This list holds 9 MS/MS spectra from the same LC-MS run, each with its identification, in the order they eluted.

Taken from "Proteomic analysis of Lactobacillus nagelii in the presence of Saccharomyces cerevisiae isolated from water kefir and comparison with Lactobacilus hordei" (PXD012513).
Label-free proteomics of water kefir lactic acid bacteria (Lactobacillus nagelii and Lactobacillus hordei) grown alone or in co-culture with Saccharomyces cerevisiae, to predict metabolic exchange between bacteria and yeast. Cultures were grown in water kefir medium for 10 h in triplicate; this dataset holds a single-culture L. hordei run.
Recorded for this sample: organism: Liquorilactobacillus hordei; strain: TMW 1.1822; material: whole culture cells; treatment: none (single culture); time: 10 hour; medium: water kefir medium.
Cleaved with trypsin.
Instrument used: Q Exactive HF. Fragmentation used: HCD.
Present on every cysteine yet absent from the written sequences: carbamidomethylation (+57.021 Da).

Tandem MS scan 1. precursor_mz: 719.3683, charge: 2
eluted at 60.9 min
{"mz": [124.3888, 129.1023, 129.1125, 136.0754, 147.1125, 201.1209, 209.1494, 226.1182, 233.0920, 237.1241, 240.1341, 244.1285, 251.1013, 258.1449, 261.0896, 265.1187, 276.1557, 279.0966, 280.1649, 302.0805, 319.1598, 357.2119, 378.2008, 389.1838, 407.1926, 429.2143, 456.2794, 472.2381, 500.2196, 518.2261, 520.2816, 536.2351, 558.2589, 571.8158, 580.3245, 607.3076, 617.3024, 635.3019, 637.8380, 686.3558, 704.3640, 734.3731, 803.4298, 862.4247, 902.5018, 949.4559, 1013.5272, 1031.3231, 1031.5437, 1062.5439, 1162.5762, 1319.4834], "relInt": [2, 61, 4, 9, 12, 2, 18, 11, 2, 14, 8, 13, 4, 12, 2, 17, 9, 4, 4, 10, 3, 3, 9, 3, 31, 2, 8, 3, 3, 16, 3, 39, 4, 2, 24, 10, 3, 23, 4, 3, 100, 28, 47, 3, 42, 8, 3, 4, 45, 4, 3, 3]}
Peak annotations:
y1-18	129.1023
imm. Y	136.0754
y1	147.1125
int DK	244.1285
a2	251.1013
y2-18	258.1449
b2-18	261.0896
y2	276.1557
b2	279.0966
int KEV	357.2119
b3-18	389.1838
b3	407.1926
int PSIM	429.2143
int KEVV	456.2794
int DKEV	472.2381
b4-18	518.2261
y4	520.2816
b4	536.2351
int PSIME	558.2589
y10-17^2	571.8158
y10^2	580.3245
y5	607.3076
b5	635.3019
y11^2	637.8380
y6-18	686.3558
y6	704.3640
b6	734.3731
y7	803.4298
y8	902.5018
b9-18	1013.5272
b9	1031.5437
b10	1162.5762
Possible peptides:
* YDKEVVPSIMEK [99%]
Mods: none | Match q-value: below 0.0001 | Residues whose order the peaks leave open: none

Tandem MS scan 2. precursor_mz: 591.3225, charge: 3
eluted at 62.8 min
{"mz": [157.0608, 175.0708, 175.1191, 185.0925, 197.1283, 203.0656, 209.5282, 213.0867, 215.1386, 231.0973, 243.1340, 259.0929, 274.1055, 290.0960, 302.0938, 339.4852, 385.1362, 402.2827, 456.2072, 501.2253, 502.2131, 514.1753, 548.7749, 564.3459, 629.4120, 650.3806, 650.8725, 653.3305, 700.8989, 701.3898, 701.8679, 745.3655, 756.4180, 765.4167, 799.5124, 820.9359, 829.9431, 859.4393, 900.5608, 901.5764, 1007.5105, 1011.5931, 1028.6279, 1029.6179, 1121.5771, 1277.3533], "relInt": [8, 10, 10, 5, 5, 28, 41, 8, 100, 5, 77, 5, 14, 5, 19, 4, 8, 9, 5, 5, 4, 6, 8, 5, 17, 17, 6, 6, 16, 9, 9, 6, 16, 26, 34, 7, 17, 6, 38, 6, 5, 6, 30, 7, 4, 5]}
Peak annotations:
y1	175.1191
int ET-18	213.0867
a2	215.1386
int ET	231.0973
b2	243.1340
int EE	259.0929
int TGD	274.1055
y3	402.2827
y10^2	564.3459
y5	629.4120
y12^2	650.3806
y13^2	700.8989
y14-18^2	756.4180
y14^2	765.4167
y7	799.5124
y15-18^2	820.9359
y15^2	829.9431
y8	900.5608
y9-17	1011.5931
y9	1028.6279
Possible peptides:
* LEETGDVQTGINIVKR [99%]
Mods: none | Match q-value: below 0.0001 | Residues whose order the peaks leave open: G5-D6, G10-I11, N12-I13, V14-K15

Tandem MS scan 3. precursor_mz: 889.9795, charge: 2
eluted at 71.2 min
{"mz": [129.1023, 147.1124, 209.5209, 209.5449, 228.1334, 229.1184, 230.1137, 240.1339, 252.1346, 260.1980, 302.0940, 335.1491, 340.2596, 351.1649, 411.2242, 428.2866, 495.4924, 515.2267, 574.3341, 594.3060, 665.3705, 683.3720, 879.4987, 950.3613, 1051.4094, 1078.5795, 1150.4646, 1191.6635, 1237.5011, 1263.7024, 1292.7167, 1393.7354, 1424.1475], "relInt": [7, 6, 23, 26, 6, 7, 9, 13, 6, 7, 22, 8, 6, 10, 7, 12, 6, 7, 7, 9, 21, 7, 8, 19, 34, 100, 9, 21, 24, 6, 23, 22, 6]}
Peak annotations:
y1-18	129.1023
y1	147.1124
b3-18	240.1339
y2	260.1980
b7-18	683.3720
y9	1078.5795
y10	1191.6635
y11	1292.7167
y12	1393.7354
Possible peptides:
* GTVQTTLPFTDKTELK [90%]
Mods: none | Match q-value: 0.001 | Residues whose order the peaks leave open: G1-Q4, P8-E14

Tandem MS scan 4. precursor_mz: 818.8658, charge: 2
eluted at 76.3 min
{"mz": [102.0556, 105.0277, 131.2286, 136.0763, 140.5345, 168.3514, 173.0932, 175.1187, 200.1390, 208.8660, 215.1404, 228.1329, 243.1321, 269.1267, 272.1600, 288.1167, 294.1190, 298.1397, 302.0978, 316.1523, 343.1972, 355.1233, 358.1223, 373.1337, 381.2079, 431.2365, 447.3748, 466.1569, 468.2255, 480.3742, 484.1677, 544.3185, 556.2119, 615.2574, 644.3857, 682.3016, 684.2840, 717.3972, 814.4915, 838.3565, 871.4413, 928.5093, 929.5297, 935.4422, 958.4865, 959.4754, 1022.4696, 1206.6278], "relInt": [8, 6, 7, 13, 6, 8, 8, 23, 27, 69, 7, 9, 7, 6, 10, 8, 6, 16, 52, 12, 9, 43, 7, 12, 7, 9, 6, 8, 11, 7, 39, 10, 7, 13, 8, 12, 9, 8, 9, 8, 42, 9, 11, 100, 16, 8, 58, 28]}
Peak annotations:
a1	102.0556
a2	173.0932
y1	175.1187
int EL-28	215.1404
int EL	243.1321
int GDE	302.0978
b4-18	355.1233
b4	373.1337
y8^2	468.2255
b5-18	484.1677
b6	615.2574
y5	682.3016
b7-18	684.2840
b9-18	838.3565
y8-64	871.4413
y8	935.4422
y9	1022.4696
Possible peptides:
* EAGDELSPGVNM[+15.9949]M[+15.9949]VR [90%]
Mods: oxidation on M12 and oxidation on M13 | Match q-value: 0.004 | Residues whose order the peaks leave open: E1-D4, E5-L6, P8-V10, N11-V14

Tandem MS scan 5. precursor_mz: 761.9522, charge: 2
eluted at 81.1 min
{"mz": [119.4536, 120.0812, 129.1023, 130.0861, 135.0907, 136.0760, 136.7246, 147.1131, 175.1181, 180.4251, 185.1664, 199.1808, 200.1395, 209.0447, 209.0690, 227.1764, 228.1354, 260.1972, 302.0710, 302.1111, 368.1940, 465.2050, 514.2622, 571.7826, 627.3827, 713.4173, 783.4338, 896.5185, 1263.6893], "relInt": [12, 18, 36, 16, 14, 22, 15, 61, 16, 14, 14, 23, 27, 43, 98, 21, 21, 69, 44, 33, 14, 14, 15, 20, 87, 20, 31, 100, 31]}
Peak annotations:
y1-18	129.1023
y1-17	130.0861
y1	147.1131
y2	260.1972
int PGNV	368.1940
b4	514.2622
y6	627.3827
b7	783.4338
b8	896.5185
Possible peptides:
* IREDGLVLPGNVLK [90%]
Mods: none | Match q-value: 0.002 | Residues whose order the peaks leave open: I1-D4, G5-V7, P9-V12

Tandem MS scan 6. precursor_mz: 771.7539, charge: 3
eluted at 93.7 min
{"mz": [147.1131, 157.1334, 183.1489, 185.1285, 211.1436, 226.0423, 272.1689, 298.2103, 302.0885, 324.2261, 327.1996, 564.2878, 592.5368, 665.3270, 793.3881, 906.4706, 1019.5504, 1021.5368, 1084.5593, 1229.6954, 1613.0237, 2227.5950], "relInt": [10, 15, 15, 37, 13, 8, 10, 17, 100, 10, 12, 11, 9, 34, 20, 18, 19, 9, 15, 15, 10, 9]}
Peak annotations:
y1	147.1131
a2	157.1334
int PI-28	183.1489
b2	185.1285
int PI	211.1436
b3	298.2103
int PIL	324.2261
y6	564.2878
y7	665.3270
y8	793.3881
y9	906.4706
y10	1019.5504
b11	1084.5593
y12	1229.6954
Possible peptides:
* AILAAAQETNTPILIQTSMGAAK [90%]
Mods: none | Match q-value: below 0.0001 | Residues whose order the peaks leave open: A1-I2, A4-T11, P12-I13, S18-A22

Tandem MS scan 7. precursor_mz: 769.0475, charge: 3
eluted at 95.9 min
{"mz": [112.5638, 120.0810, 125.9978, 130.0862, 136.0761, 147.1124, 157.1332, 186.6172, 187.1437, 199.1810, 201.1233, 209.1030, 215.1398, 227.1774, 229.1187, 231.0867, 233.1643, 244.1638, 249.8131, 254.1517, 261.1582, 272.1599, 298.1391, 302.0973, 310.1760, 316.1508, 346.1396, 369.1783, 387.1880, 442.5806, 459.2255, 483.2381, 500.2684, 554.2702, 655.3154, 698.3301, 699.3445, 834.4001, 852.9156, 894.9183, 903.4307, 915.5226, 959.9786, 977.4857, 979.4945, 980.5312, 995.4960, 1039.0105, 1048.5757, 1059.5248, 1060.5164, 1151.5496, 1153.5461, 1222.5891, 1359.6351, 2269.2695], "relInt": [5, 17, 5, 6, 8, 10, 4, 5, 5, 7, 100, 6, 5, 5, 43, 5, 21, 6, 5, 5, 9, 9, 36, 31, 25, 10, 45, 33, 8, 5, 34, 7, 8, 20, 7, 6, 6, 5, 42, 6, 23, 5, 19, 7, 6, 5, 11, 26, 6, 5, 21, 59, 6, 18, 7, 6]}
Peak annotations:
imm. F	120.0810
imm. Y	136.0761
int LT-28	187.1437
a2	201.1233
int HA	209.1030
int LT	215.1398
b2	229.1187
int LSA-18	254.1517
int LSA	272.1599
b3-18	298.1391
b3	316.1508
b4-18	369.1783
b4	387.1880
int PTFH	483.2381
b5	500.2684
int PTFHA	554.2702
y5	698.3301
y14^2	852.9156
y15-17^2	894.9183
y15^2	903.4307
y16^2	959.9786
y17^2	995.4960
y18^2	1039.0105
y9	1151.5496
y10	1222.5891
Possible peptides:
* DLSALTPTFHAPENIYTQMR [90%]
Mods: none | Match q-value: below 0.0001 | Residues whose order the peaks leave open: D1-L2, P7-H10, P12-I15, Y16-R20

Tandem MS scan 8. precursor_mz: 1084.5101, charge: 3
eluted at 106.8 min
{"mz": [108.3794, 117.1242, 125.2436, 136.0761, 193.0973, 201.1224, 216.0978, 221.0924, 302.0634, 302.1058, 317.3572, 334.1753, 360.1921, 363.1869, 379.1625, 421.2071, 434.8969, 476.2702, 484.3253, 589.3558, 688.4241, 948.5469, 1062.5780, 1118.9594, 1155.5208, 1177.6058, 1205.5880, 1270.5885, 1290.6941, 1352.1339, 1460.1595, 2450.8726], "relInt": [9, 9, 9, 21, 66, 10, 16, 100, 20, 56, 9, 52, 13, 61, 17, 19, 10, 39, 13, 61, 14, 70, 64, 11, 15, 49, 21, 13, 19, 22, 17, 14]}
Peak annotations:
imm. Y	136.0761
a2	193.0973
int LS	201.1224
int SQ	216.0978
b2	221.0924
b3	334.1753
int PYV	360.1921
y3	363.1869
int SQY	379.1625
b4	421.2071
y4	476.2702
y5	589.3558
y6	688.4241
y8	948.5469
y9	1062.5780
y10	1177.6058
y22^2	1270.5885
y11	1290.6941
y23^2	1352.1339
Possible peptides:
* GYLSQYMVTDNDKMEADLDNPYVLITDK [90%]
Mods: none | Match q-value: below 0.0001 | Residues whose order the peaks leave open: G1-Y2, M7-D17, P21-Y22, T26-K28

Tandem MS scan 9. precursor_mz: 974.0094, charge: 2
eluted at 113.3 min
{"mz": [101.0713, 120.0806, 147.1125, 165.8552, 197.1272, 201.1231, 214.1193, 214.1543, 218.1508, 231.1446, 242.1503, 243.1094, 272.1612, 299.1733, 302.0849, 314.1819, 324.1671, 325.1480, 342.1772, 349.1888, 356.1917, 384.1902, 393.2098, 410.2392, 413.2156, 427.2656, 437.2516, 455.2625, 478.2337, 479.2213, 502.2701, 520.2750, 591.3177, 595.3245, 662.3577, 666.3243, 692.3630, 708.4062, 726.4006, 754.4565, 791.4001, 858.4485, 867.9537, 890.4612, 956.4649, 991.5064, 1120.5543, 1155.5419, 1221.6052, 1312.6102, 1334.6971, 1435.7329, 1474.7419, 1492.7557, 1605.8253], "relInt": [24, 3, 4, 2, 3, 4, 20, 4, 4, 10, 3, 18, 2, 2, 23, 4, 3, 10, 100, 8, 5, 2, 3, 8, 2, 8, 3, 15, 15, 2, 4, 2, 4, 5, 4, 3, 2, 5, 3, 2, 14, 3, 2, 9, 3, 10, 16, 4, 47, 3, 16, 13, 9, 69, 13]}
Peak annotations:
imm. Q	101.0713
y1	147.1125
y2-17	201.1231
b2	214.1193
int QI-28	214.1543
y2	218.1508
int QI	242.1503
int NQ	243.1094
int IGT	272.1612
int QIG	299.1733
a3	314.1819
b3-18	324.1671
b3-17	325.1480
b3	342.1772
y3	349.1888
int NQI	356.1917
int NQIG	413.2156
a4	427.2656
b4-18	437.2516
b4	455.2625
y4	478.2337
y5	591.3177
b6-18	595.3245
y6	662.3577
b7-18	708.4062
b7	726.4006
y7	791.4001
y16-18^2	858.4485
y8	890.4612
y9	991.5064
y10	1120.5543
y11	1221.6052
y12	1334.6971
y13	1435.7329
y14-18	1474.7419
y14	1492.7557
y15	1605.8253
Possible peptides:
* VNQIGTLTETVEAIEMAK [99%]
Mods: none | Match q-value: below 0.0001 | Residues whose order the peaks leave open: V1-N2